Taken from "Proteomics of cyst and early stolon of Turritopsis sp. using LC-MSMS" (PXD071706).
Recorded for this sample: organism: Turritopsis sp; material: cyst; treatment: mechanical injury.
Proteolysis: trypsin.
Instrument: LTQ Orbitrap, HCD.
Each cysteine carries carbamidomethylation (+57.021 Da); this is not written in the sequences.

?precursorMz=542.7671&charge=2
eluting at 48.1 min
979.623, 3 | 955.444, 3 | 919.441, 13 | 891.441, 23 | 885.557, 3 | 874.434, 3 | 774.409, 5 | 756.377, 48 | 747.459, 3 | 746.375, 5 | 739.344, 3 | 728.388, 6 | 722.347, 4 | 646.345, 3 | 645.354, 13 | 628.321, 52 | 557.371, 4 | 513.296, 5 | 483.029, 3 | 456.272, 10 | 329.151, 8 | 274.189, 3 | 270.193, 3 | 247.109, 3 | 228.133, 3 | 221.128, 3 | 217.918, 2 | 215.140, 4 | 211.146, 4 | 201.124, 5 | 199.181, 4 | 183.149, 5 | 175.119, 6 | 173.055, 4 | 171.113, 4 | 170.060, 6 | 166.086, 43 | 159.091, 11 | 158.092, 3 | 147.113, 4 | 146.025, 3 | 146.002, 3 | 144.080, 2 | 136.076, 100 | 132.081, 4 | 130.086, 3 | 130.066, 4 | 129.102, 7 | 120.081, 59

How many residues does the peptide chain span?
A total of 8 residues.

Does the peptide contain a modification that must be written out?
No.

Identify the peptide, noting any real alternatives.
RLWGDQYF
Confidence: 0.99
Close rivals: -

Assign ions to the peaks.
120.081 -> F immonium | 136.076 -> Y immonium | 159.091 -> W immonium | 166.086 -> y1 | 173.055 -> internal-GD | 270.193 -> b2 | 329.151 -> y2 | 456.272 -> b3 | 513.296 -> b4 | 628.321 -> b5 | 728.388 -> a6 | 739.344 -> b6-NH3 | 756.377 -> b6 | 919.441 -> b7

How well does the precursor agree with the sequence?
The calculated m/z comes out at 542.7642, for an error of +5.4 ppm.